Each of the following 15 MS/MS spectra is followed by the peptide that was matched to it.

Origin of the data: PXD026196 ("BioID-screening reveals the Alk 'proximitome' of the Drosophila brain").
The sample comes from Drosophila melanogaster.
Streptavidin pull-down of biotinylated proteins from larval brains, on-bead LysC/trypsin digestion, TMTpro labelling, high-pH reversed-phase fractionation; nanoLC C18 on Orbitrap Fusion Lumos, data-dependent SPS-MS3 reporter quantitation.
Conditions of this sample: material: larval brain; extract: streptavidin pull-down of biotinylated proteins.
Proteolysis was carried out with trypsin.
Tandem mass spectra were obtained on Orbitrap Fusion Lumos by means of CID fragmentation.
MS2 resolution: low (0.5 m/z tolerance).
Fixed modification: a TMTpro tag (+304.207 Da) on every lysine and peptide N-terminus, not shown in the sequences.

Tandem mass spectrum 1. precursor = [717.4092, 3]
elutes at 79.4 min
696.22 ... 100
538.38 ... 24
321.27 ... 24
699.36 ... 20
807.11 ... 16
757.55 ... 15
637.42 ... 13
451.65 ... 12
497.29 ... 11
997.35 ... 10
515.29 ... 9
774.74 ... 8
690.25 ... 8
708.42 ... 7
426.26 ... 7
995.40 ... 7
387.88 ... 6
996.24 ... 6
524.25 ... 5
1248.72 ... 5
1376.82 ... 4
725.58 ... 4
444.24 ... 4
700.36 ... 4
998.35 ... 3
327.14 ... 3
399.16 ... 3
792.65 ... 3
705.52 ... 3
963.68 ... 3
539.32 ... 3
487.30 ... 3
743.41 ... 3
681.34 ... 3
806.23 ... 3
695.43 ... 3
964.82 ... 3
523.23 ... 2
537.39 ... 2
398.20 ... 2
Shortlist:
  LINM(ox)IVEDGAHVSK [0.90]
Monoisotopic mass: 2149.2062 Da
Bonds covered: 5 of 13
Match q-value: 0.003
From protein: Acetyl-CoA carboxylase, isoform A (Acc, A1Z784)
Observed mass: 2149.206 Da
Assigned peaks:
387.88	y4^2
451.65	y6^2
538.38	y2
539.32	y2 iso1
637.42	y3
757.55	b11^2
792.65	b4
807.11	b12^2
1248.72	b8
1376.82	b10

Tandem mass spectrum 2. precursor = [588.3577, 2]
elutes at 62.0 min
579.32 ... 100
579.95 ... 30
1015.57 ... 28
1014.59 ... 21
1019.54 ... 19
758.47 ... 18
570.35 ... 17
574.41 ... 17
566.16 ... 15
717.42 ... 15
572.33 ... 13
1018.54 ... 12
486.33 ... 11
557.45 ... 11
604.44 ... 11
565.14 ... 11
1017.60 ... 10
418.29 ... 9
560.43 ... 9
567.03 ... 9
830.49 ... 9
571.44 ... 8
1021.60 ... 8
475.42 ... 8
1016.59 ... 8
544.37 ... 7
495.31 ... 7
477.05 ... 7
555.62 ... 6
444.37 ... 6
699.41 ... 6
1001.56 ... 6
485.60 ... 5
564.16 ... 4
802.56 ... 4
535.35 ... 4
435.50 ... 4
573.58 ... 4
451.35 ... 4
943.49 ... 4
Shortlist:
  LGEIIGNR [0.98]
Monoisotopic mass: 1174.6995 Da
Bonds covered: 6 of 7
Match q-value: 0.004
Observed mass: 1174.701 Da
Assigned peaks:
418.29	b1
475.42	b2
572.33	y5
579.32	precursor-18^2
604.44	b3
699.41	b4-18
717.42	b4
758.47	y7
802.56	a5
830.49	b5
1001.56	b7

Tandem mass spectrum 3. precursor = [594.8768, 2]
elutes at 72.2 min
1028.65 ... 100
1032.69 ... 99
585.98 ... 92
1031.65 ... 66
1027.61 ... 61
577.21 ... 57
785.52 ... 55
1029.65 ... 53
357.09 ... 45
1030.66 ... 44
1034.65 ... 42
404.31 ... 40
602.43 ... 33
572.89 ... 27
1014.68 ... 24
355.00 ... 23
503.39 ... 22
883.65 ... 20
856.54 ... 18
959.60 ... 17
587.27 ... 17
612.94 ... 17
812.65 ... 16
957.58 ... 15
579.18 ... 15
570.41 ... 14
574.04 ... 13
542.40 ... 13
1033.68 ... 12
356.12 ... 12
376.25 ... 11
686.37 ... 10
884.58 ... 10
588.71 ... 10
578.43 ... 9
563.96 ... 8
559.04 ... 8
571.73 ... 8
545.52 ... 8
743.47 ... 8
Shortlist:
  VVVPIAMR [0.99]
Monoisotopic mass: 1187.7385 Da
Bonds covered: 6 of 7
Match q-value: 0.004
From protein: Large ribosomal subunit protein uL13 (RpL13A, Q9VNE9)
Observed mass: 1187.739 Da
Assigned peaks:
376.25	a1
404.31	b1
503.39	b2
585.98	precursor-18^2
587.27	y5
602.43	b3
686.37	y6
785.52	y7
812.65	b5
883.65	b6
884.58	b6 iso1
1014.68	b7

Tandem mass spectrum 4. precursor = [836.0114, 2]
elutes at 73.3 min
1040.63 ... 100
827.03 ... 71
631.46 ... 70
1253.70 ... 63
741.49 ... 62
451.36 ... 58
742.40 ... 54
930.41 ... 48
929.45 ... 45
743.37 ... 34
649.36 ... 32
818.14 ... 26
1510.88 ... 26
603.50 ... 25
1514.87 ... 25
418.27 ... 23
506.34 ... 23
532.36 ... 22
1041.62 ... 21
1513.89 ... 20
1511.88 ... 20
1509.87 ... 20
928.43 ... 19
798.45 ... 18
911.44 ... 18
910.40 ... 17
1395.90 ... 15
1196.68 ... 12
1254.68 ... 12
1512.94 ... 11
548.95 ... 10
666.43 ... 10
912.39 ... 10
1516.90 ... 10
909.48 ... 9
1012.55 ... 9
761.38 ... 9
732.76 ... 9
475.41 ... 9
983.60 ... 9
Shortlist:
  LGGVPVGVIAVETR [0.90]
Monoisotopic mass: 1670.0051 Da
Bonds covered: 6 of 13
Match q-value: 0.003
From protein: Acetyl-CoA carboxylase, isoform A (Acc, A1Z784)
Observed mass: 1670.008 Da
Assigned peaks:
418.27	b1
475.41	b2
532.36	b3
603.50	a4
631.46	b4
827.03	precursor-18^2
983.60	b8
1040.63	y10
1041.62	y10 iso1
1196.68	y12
1253.70	y13
1254.68	y13 iso1
1395.90	b12

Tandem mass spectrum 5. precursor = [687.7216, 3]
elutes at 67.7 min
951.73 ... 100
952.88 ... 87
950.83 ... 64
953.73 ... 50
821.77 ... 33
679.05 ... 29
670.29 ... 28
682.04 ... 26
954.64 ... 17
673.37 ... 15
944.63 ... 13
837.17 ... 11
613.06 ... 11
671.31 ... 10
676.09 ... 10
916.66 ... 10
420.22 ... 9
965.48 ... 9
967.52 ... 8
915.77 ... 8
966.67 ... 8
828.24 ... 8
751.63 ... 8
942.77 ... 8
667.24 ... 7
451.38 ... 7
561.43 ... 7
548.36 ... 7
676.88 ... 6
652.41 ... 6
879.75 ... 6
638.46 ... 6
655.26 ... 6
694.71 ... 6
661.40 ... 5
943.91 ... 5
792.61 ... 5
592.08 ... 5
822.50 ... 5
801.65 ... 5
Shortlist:
  DNKEEYLTALTR [0.95]
Monoisotopic mass: 2060.1399 Da
Bonds covered: 6 of 11
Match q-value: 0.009
Observed mass: 2060.143 Da
Assigned peaks:
420.22	b1
561.43	y5
613.06	b5^2
682.04	precursor-18^3
694.71	b6^2
801.65	b8^2
821.77	y11^2
828.24	b9-18^2
837.17	b9^2

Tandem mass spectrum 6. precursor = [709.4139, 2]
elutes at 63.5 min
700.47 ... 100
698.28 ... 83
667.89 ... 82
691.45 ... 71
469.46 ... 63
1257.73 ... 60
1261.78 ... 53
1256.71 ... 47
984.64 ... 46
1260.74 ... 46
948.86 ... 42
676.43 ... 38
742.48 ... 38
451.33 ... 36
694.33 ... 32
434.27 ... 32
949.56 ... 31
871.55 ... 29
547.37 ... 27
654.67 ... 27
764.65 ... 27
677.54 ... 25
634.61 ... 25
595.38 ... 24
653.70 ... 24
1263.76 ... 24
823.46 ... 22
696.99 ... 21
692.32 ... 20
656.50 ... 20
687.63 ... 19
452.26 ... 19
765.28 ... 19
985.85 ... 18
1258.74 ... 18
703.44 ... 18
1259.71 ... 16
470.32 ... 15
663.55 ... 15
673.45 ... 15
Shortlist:
  EIEFGSK [0.98]
Monoisotopic mass: 1416.8110 Da
Bonds covered: 5 of 6
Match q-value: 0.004
Observed mass: 1416.813 Da
Assigned peaks:
434.27	b1
451.33	y1
547.37	b2
595.38	y3
676.43	b3
700.47	precursor-18^2
742.48	y4
823.46	b4
871.55	y5
949.56	b6-18
984.64	y6

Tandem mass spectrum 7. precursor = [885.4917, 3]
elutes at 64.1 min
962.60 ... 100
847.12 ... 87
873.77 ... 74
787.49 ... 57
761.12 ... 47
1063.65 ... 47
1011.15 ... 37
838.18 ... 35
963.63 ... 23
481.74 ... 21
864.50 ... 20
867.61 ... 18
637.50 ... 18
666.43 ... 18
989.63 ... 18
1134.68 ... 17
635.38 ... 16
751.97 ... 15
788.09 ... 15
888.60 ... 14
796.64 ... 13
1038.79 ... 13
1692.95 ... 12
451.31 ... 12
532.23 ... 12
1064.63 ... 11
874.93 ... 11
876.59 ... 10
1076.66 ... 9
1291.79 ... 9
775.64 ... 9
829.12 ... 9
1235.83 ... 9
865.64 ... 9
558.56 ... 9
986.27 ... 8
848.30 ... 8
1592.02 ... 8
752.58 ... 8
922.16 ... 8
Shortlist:
  SIGNVLTSGSAQTATPAQSQK [0.99]
Monoisotopic mass: 2653.4532 Da
Bonds covered: 12 of 20
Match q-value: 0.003
Observed mass: 2653.453 Da
Assigned peaks:
451.31	y1
481.74	y6^2
637.50	b11-18^2
666.43	y3
751.97	b13-18^2
761.12	b13^2
775.64	b5
787.49	b14-18^2
796.64	b14^2
838.18	b15-18^2
847.12	b15^2
888.60	b6
922.16	b17-18^2
962.60	y6
963.63	y6 iso1
986.27	b18-18^2
989.63	b7
1038.79	b19^2
1063.65	y7
1064.63	y7 iso1
1076.66	b8
1134.68	y8
1235.83	y9
1291.79	b11
1592.02	b14
1692.95	b15

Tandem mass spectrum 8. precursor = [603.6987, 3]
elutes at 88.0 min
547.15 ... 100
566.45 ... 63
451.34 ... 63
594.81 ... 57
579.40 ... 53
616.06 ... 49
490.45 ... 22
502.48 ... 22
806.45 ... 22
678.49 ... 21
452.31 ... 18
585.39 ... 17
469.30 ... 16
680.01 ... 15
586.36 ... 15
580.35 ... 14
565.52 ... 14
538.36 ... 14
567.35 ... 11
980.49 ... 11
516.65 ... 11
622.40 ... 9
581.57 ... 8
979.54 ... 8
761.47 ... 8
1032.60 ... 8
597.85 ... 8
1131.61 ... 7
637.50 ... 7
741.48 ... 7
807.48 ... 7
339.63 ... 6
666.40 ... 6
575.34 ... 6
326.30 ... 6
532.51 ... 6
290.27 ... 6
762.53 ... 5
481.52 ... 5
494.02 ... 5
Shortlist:
  FIGPSPEVVQK [0.99]
Monoisotopic mass: 1808.0693 Da
Bonds covered: 7 of 10
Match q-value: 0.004
From protein: Pyruvate carboxylase (Pcb, Q0E9E2)
Observed mass: 1808.074 Da
Assigned peaks:
290.27	y2^2
451.34	y1
502.48	y6^2
516.65	b7^2
565.52	b2
566.45	b8^2
579.40	y2
580.35	y2 iso1
585.39	y8-18^2
594.81	y8^2
597.85	precursor-18^3
616.06	b9^2
622.40	b3
678.49	y3
806.45	b5
807.48	b5 iso1
1032.60	b7
1131.61	b8

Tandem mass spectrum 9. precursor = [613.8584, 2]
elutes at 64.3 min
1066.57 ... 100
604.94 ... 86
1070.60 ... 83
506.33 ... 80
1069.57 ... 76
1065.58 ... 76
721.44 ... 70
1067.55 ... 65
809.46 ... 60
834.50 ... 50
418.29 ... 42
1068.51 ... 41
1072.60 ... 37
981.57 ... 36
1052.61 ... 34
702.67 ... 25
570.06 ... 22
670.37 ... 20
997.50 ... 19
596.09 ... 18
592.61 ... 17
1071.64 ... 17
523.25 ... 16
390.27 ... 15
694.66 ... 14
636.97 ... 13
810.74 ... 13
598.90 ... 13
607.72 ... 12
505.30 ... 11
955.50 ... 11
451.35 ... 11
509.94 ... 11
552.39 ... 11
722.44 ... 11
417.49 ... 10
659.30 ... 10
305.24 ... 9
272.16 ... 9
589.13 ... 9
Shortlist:
  ISSELFAR [0.99]
Monoisotopic mass: 1225.6991 Da
Bonds covered: 6 of 7
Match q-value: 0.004
Observed mass: 1225.702 Da
Assigned peaks:
390.27	a1
418.29	b1
505.30	b2
506.33	y4
604.94	precursor-18^2
721.44	b4
722.44	y6
809.46	y7
834.50	b5
981.57	b6
1052.61	b7

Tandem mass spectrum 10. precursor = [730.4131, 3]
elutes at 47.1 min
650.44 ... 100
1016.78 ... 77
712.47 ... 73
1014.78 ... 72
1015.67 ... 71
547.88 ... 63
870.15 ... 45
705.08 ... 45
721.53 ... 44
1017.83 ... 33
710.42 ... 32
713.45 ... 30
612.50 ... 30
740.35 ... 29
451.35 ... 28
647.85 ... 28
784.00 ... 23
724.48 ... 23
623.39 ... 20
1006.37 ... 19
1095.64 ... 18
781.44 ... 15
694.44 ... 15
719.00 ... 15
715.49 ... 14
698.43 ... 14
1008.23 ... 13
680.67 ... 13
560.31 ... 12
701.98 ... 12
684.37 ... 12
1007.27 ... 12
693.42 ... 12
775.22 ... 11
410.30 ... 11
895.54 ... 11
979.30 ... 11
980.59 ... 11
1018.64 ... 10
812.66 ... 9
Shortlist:
  KELDEANASGDK [0.99]
Monoisotopic mass: 2188.2157 Da
Bonds covered: 8 of 11
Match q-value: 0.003
From protein: Acetyl-CoA carboxylase, isoform A (Acc, A1Z784)
Observed mass: 2188.217 Da
Assigned peaks:
451.35	y1
547.88	b4^2
612.50	b5^2
623.39	y3
647.85	b6^2
693.42	y4-17
705.08	b7^2
710.42	y4
724.48	precursor-18^3
740.35	b8^2
781.44	y5
784.00	b9^2
812.66	b10^2
870.15	b11^2
895.54	y6
1095.64	y8

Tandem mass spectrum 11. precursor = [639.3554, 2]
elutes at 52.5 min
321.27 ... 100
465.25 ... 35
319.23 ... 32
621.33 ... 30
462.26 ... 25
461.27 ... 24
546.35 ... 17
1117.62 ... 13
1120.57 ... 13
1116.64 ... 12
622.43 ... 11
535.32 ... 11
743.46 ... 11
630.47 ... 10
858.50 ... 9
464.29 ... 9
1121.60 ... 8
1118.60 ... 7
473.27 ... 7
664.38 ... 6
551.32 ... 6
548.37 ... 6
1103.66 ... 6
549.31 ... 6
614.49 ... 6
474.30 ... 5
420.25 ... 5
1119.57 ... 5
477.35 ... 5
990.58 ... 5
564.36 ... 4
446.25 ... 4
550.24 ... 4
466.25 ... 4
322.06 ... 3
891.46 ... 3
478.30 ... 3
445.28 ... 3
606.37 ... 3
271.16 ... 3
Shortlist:
  DDEVQVIR [0.90]
Monoisotopic mass: 1276.6948 Da
Bonds covered: 6 of 7
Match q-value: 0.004
From protein: GEO07453p1 (RpL26, Q9VVU2)
Observed mass: 1276.696 Da
Assigned peaks:
271.16	y2-17
420.25	b1
535.32	b2
614.49	y5
630.47	precursor-18^2
664.38	b3
743.46	y6
858.50	y7
891.46	b5
990.58	b6
1103.66	b7

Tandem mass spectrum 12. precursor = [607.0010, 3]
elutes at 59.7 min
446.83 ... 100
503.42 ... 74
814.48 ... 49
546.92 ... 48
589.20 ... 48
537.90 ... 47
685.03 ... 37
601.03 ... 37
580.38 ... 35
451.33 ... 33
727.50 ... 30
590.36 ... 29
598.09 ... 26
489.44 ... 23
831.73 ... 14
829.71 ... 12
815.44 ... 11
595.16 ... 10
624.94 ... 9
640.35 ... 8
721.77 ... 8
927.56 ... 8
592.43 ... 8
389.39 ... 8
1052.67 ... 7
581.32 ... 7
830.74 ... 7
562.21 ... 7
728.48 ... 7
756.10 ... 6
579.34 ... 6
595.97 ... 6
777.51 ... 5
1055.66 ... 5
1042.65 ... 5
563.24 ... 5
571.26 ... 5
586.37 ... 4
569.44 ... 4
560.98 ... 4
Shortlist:
  YTAHDISFEK [0.99]
Monoisotopic mass: 1817.9809 Da
Bonds covered: 8 of 9
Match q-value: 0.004
From protein: 60S ribosomal protein L27 (RpL27, Q9VBN5)
Observed mass: 1817.981 Da
Assigned peaks:
389.39	b4^2
446.83	b5^2
451.33	y1
503.42	b6^2
537.90	b7-18^2
546.92	b7^2
569.44	b2
580.38	y2
601.03	precursor-18^3
640.35	b3
685.03	b9^2
727.50	y3
728.48	y3 iso1
777.51	b4
814.48	y4
815.44	y4 iso1
927.56	y5
1042.65	y6

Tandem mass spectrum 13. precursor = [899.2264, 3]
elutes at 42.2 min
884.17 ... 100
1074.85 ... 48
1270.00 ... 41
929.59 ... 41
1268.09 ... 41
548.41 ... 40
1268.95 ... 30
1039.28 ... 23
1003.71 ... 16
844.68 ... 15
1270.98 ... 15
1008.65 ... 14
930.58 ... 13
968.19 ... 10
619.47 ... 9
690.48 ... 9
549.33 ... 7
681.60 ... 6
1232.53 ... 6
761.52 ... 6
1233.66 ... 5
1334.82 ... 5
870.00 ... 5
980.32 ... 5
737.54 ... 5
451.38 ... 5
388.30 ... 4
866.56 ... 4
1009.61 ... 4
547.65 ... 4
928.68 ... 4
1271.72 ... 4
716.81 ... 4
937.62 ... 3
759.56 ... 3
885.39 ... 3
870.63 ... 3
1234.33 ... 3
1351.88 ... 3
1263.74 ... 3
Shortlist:
  KEAAPSAAKPAAAAPK [0.99]
Monoisotopic mass: 2694.6539 Da
Bonds covered: 12 of 15
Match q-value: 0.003
From protein: IP17216p (RpL23a, A1A6X4)
Observed mass: 2694.657 Da
Assigned peaks:
451.38	y1
548.41	y2
549.33	y2 iso1
619.47	y3
681.60	y8^2
690.48	y4
737.54	b1
761.52	y5
844.68	y12^2
866.56	b2
884.17	b9^2
929.59	y7
930.58	y7 iso1
937.62	b3
968.19	b11^2
980.32	y15^2
1003.71	b12^2
1008.65	b4
1009.61	b4 iso1
1039.28	b13^2
1074.85	b14^2
1263.74	b7
1334.82	b8

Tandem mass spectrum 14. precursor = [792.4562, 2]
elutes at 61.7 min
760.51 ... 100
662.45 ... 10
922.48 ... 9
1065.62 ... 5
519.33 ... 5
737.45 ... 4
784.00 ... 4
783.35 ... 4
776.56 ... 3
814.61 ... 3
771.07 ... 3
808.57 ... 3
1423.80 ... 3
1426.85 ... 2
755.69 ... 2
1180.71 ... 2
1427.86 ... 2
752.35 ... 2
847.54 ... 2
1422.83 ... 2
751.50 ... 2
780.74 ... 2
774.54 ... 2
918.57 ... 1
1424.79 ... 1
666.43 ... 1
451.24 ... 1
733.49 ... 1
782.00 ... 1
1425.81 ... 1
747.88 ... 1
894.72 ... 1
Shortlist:
  VDFAANPGGK [0.99]
Monoisotopic mass: 1582.8964 Da
Bonds covered: 6 of 9
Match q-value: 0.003
From protein: Surfeit locus protein 6 homolog (Surf6, Q9VDS6)
Observed mass: 1582.898 Da
Assigned peaks:
519.33	b2
662.45	y4
666.43	b3
737.45	b4
776.56	y5
783.35	precursor-18^2
808.57	b5
922.48	b6
1065.62	y8
1180.71	y9

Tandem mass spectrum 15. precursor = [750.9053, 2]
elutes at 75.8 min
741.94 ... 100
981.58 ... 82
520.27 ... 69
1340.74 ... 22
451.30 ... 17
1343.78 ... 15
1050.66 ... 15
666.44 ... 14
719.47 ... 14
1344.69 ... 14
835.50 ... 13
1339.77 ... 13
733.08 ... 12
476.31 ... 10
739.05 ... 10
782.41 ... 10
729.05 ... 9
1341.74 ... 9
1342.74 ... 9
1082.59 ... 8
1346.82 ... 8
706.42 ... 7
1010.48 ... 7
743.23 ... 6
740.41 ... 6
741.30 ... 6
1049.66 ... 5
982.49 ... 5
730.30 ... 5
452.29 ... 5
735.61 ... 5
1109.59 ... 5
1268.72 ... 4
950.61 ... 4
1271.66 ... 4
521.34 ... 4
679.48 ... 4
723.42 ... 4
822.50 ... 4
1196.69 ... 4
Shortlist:
  SVVEFDTPFR [0.98]
Monoisotopic mass: 1499.7945 Da
Bonds covered: 5 of 9
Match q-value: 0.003
From protein: FACT complex subunit spt16 (dre4, Q8IRG6)
Observed mass: 1499.796 Da
Assigned peaks:
520.27	y4
521.34	y4 iso1
719.47	b4
741.94	precursor-18^2
782.41	y6
981.58	b6
982.49	b6 iso1
1010.48	y8
1082.59	b7
1109.59	y9